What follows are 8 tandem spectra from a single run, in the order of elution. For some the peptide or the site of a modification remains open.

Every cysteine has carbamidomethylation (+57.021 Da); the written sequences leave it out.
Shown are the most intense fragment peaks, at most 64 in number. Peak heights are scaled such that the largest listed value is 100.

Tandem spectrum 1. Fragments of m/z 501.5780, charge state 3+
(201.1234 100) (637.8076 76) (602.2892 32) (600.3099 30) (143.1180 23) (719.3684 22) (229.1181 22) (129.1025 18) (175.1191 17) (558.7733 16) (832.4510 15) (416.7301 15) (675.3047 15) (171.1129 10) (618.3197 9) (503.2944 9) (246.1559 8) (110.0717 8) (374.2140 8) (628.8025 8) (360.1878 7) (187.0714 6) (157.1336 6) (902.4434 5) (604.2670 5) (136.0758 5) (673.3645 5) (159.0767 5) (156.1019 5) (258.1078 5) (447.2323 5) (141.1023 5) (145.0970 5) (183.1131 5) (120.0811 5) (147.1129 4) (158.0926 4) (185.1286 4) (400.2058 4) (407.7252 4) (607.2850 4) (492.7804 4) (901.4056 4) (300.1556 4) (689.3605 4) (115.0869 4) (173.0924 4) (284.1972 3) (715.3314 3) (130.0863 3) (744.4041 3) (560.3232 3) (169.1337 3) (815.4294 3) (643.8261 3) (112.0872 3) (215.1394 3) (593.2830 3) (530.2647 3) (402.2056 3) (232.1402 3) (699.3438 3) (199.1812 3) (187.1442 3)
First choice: DIASGSTRDPEAAGR
Estimated confidence: 0.99
Peak assignments:
a_2: 201.12
y_13 2+: 637.81
y_12 2+: 602.29
y_6: 600.31
b_2: 229.12
y_1: 175.12
y_11 2+: 558.77
y_4: 374.21
y_13-H2O 2+: 628.80
int(IA-CO): 157.13
int(AS): 159.08
y_1-NH3: 158.09
int(IA): 185.13
b_3: 300.16
y_7: 715.33
imm. R-NH3: 112.09
y_12-H2O 2+: 593.28
y_10 2+: 530.26
y_2: 232.14

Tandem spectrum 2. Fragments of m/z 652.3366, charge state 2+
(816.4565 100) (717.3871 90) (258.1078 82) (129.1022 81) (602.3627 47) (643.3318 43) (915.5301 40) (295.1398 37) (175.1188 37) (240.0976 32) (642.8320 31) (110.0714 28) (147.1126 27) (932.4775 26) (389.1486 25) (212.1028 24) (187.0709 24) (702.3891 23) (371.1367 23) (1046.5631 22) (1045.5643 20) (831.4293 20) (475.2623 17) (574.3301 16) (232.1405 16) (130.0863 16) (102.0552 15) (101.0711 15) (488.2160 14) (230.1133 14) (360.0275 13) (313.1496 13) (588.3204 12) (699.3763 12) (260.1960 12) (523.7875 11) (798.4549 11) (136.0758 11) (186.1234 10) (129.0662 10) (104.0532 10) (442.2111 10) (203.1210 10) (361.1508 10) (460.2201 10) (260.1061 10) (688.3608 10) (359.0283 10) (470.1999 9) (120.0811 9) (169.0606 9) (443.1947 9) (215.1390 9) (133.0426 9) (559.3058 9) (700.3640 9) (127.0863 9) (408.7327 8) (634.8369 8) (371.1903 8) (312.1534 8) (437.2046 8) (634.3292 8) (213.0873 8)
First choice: DGAMIVDGREIK
Estimated confidence: 0.60
Other candidates: DAGMIVDGREIK 0.30
Peak assignments under the best match:
y_7: 816.46
y_6: 717.39
y_1-H2O: 129.10
y_5: 602.36
parent-H2O 2+: 643.33
y_1: 147.11
y_1-NH3: 130.09
imm. E: 102.06
b_5: 488.22
y_6-H2O: 699.38
y_2: 260.20
imm. M: 104.05
a_5: 460.22
int(GAM): 260.11
y_6-NH3: 700.36
y_7 2+: 408.73

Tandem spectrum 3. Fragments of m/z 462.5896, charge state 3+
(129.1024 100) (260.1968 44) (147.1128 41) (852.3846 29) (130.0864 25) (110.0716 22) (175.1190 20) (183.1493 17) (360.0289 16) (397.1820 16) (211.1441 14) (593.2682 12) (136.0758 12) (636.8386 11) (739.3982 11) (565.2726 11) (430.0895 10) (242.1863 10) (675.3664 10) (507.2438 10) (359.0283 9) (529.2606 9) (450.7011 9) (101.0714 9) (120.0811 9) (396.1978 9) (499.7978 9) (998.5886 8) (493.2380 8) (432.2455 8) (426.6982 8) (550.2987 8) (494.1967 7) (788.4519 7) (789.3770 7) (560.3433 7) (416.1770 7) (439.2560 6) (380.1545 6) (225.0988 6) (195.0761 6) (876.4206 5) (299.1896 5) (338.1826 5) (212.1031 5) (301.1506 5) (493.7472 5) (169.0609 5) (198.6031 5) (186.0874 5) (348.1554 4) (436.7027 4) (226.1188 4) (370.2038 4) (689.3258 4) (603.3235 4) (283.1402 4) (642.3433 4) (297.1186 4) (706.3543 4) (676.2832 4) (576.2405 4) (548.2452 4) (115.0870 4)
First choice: IGRFEADSHILK
Estimated confidence: 0.99
Peak assignments:
y_1-H2O: 129.10
y_2: 260.20
y_1: 147.11
y_1-NH3: 130.09
imm. H: 110.07
y_11 2+: 636.84
y_2-H2O: 242.19
b_9 2+: 507.24
imm. F: 120.08
b_8: 876.42
y_5 2+: 299.19
int(SHI): 338.18
int(FEA): 348.16
b_5: 603.32

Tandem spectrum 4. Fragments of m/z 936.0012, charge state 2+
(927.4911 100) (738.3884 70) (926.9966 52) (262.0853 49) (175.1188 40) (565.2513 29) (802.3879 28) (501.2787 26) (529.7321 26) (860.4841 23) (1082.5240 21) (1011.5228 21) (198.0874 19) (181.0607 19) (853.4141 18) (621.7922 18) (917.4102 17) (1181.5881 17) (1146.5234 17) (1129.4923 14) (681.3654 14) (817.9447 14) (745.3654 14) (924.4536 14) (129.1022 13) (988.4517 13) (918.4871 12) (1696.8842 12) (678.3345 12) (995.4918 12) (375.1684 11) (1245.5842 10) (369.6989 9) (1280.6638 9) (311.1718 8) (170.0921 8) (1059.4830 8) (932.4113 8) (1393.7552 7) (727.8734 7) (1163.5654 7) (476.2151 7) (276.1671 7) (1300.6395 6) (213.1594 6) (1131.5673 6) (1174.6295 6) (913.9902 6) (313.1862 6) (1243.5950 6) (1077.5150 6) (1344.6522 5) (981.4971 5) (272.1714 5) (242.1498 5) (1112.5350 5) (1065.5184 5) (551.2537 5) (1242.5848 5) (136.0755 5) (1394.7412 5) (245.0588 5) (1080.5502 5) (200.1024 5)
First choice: QALQLGREDLATSALER
Estimated confidence: 0.90
Peak assignments:
parent-NH3 2+: 927.49
parent-H2O 2+: 927.00
y_1: 175.12
y_8: 860.48
b_9: 1011.52
b_16: 1696.88
y_12-NH3: 1300.64
b_3: 313.19
b_2: 200.10

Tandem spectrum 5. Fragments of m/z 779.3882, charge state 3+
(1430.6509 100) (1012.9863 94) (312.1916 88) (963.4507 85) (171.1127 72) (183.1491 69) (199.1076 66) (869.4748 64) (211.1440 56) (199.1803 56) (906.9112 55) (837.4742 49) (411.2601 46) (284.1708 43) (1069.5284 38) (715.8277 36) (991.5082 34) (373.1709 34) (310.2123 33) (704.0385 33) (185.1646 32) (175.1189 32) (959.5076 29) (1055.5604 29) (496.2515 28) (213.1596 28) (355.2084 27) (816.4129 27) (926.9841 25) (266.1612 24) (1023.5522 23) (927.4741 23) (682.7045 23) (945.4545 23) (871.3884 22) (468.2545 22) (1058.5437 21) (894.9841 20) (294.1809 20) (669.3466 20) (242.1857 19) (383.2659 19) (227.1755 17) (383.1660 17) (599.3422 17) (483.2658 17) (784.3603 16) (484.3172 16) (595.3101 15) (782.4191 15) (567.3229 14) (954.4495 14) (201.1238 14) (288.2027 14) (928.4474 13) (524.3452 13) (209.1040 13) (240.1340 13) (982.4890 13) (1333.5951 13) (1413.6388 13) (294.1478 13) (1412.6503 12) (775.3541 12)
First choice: TPIVLASSHPCDIEFWQAHK
Estimated confidence: 0.99
Peak assignments:
y_11: 1430.65
y_17 2+: 1012.99
b_3: 312.19
y_16 2+: 963.45
a_2: 171.11
int(PI-CO): 183.15
b_2: 199.11
int(PI): 211.14
y_15 2+: 906.91
b_4: 411.26
y_2: 284.17
y_18 2+: 1069.53
y_11 2+: 715.83
int(PIV): 310.21
int(IV-CO): 185.16
int(IV): 213.16
y_3: 355.21
y_6: 816.41
y_2-H2O: 266.16
y_7: 945.45
y_14 2+: 871.39
y_8: 1058.54
b_3-H2O: 294.18
y_5: 669.35
a_4: 383.27
int(ASSH): 383.17
y_4: 483.27
y_12 2+: 784.36
y_16-H2O 2+: 954.45
b_5: 524.35
int(AH): 209.10
y_10: 1333.60
y_11-NH3: 1413.64
y_11-H2O: 1412.65
y_12-H2O 2+: 775.35

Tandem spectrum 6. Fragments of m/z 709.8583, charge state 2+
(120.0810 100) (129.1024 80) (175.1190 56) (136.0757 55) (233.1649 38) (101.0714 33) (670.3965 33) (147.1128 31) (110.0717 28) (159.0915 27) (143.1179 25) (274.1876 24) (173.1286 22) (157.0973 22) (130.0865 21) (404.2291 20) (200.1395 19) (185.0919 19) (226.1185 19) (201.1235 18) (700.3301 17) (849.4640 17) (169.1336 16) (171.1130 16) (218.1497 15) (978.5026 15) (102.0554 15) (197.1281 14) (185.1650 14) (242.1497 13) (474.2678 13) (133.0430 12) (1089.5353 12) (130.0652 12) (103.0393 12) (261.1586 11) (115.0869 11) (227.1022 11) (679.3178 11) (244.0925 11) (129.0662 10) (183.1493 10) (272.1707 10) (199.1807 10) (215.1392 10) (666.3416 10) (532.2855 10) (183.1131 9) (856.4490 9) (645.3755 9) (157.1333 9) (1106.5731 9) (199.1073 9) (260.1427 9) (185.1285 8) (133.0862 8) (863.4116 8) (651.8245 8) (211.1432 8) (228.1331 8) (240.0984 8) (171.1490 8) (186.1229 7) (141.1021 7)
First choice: SPQQEGFLQWAK
Estimated confidence: 0.99
Peak assignments:
imm. F: 120.08
y_1-H2O: 129.10
imm. Q: 101.07
y_1: 147.11
imm. W: 159.09
a_2: 157.10
y_1-NH3: 130.09
y_3: 404.23
y_2-H2O: 200.14
b_2: 185.09
y_2-NH3: 201.12
y_7: 849.46
y_2: 218.15
y_8: 978.50
imm. E: 102.06
y_9-NH3: 1089.54
y_11 2+: 666.34
y_4: 532.29
y_5: 645.38
y_9: 1106.57

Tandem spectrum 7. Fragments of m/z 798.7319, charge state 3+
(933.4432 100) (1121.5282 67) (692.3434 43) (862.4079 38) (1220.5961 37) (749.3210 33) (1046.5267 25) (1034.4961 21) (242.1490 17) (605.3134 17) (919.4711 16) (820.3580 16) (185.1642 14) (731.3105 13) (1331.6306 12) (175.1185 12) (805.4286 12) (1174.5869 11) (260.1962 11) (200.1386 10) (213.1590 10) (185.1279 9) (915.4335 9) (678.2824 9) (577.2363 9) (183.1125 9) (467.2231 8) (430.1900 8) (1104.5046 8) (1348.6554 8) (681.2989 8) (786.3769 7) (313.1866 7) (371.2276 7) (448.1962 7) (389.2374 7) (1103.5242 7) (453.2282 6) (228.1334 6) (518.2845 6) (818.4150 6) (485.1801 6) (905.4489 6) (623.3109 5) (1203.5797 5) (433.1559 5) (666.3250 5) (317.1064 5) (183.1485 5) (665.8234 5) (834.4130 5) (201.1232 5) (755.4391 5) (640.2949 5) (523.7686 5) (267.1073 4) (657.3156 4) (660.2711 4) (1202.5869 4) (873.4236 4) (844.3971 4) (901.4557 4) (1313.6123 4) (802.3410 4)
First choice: FYHETAIAIQVSDNLSSEELK
Estimated confidence: 0.99
Peak assignments:
b_8: 933.44
y_10: 1121.53
y_6: 692.34
b_7: 862.41
y_11: 1220.60
b_6: 749.32
b_9: 1046.53
y_9: 1034.50
int(IQ): 242.15
y_5: 605.31
y_8: 919.47
b_6-H2O: 731.31
y_12-NH3: 1331.63
y_7: 805.43
b_10: 1174.59
y_2: 260.20
int(QV-CO): 200.14
int(AI): 185.13
b_8-H2O: 915.43
b_5: 678.28
b_4: 577.24
int(LS-H2O): 183.11
b_8 2+: 467.22
b_3-H2O: 430.19
y_10-NH3: 1104.50
y_12: 1348.66
b_14-H2O 2+: 786.38
int(AIQ): 313.19
y_3-H2O: 371.23
b_3: 448.20
y_3: 389.24
y_10-H2O: 1103.52
int(QV): 228.13
y_4: 518.28
a_8: 905.45
y_11-NH3: 1203.58
int(SSEE): 433.16
y_12-NH3 2+: 666.33
int(SDN): 317.11
y_12-H2O 2+: 665.82
a_7: 834.41
int(LS): 201.12
b_9 2+: 523.77
int(HE): 267.11
b_5-H2O: 660.27
y_11-H2O: 1202.59
b_7-H2O: 844.40
y_8-H2O: 901.46

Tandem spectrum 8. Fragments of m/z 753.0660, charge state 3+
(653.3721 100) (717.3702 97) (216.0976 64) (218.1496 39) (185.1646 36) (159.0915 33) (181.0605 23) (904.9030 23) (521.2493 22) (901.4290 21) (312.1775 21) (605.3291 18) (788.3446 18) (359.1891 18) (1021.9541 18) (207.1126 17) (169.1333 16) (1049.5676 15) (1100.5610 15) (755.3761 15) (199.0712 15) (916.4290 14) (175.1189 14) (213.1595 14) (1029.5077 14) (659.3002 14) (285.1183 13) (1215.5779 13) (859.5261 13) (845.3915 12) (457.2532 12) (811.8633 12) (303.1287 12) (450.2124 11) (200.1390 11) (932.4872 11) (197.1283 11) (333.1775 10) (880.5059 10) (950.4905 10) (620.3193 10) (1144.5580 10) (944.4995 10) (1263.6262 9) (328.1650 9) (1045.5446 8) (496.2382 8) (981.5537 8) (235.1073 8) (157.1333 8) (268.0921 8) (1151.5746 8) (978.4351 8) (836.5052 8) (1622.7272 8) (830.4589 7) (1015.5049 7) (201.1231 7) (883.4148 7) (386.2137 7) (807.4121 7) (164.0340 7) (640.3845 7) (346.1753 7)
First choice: ALKYEPFTVYTNLPVAGAM[Oxidation]R
Estimated confidence: 0.90
Peak assignments:
y_7-CH4SO: 653.37
y_7: 717.37
y_5: 521.25
b_5: 605.33
y_7 2+: 359.19
b_9: 1049.57
y_1: 175.12
y_5-CH4SO: 457.25
y_4: 450.21
b_8-H2O: 932.49
b_8: 950.49
y_6: 620.32
y_9: 944.50
int(PFT-H2O): 328.17
y_10: 1045.54
y_10-CH4SO: 981.55
a_2: 157.13
y_8: 830.46
y_4-CH4SO: 386.21
int(PFT): 346.18
Further peaks fit a co-eluting peptide: SQSFWDDEYAKIEYYDAK/3 at m/z 753.34, with b_2 216.10, y_2 218.15, b_3 303.13, y_3 333.18, y_4 496.24, y_5 659.30, y_6 788.34, y_7 901.43, y_9 1100.56, y_10 1263.63, y_13 1622.73

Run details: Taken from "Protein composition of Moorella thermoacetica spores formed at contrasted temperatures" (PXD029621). Sample species: Moorella thermoacetica ATCC 39073. The study asks how sporulation temperature affects the structure and protein composition of Moorella thermoacetica spores. Spores were produced at the optimal (55 °C) or low-limit (45 °C) temperature, and total spore protein extracts were compared by label-free shotgun proteomics on three biological replicates per temperature. Spores lysed by bead beating, proteins given a short SDS-PAGE migration and in-gel trypsin digestion; nanoLC C18 75-min gradient on a Q Exactive Plus, data-dependent HCD, label-free spectral counting. Conditions of this sample: strain: ATCC 39073; material: spores; treatment: sporulation at 55 °C; medium: meat liver agar; extract: total spore protein extract. Proteolysis was carried out with trypsin. Fragment spectra were generated by HCD and measured on Exactive Plus.